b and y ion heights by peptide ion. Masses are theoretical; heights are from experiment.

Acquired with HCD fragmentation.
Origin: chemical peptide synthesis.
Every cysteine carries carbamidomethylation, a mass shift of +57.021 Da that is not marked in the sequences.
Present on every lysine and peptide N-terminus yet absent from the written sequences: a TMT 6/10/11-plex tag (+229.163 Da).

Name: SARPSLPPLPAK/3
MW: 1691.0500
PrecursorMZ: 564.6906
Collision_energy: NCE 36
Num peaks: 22
272.686 22 y3++
317.202 1 b1
364.716 10 b5++
376.276 21 y1
388.239 5 b2
421.258 14 b6++
426.281 33 y6++
447.313 14 y2
469.785 46 b7++
518.311 38 b8++
544.366 100 y3
574.853 35 b9++
623.379 2 b10++
657.450 11 y4
658.898 3 b11++
688.435 2 y11++
728.425 3 b5
754.502 22 y5
841.509 13 b6
851.555 21 y6
1148.724 17 y9
1316.789 1 b11

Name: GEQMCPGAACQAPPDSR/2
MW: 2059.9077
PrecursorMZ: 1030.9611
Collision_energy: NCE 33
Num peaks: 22
175.119 7 y1
262.151 100 y2
287.192 3 b1
416.234 16 b2
474.231 5 y4
544.293 15 b3
571.283 36 y5
642.321 9 y6
675.333 19 b4
770.379 3 y7
835.364 35 b5
930.410 4 y8
989.438 3 b7
1001.447 7 y9
1060.475 11 b8
1129.505 2 y11
1131.512 6 b9
1226.558 24 y12
1386.589 5 y13
1419.602 8 b11
1490.639 11 b12
1799.771 5 b15

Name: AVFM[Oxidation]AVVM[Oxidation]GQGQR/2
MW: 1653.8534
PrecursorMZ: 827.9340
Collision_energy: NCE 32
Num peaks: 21
175.119 31 y1
301.207 98 b1
303.178 2 y2
360.199 8 y3
400.276 100 b2
488.258 5 y4
545.279 22 y5
547.344 46 b3
692.314 6 y6
694.380 13 b4
765.417 21 b5
791.383 10 y7
864.485 23 b6
890.451 8 y8
961.488 10 y9
963.553 15 b7
1108.524 3 y10
1110.589 3 b8
1167.610 3 b9
1255.592 5 y11
1295.669 1 b10

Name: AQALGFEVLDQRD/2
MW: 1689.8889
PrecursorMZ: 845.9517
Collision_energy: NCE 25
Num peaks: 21
290.146 2 y2
301.207 9 b1
418.204 100 y3
429.266 7 b2
500.303 7 b3
533.231 3 y4
613.387 12 b4
646.315 3 y5
670.409 4 b5
745.384 7 y6
779.433 20 b12++
817.477 6 b6
874.427 3 y7
946.520 8 b7
1045.588 5 b8
1078.516 6 y9
1158.672 4 b9
1191.600 3 y10
1262.638 4 y11
1273.699 43 b10
1390.696 3 y12

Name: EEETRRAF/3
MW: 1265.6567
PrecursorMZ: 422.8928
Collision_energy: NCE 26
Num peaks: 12
166.086 8 y1
275.166 3 y4++
325.690 100 y5++
359.213 13 b1
390.212 11 y6++
393.224 3 y3
437.727 3 b5++
454.733 9 y7++
488.255 33 b2
515.778 2 b6++
617.298 78 b3
718.346 2 b4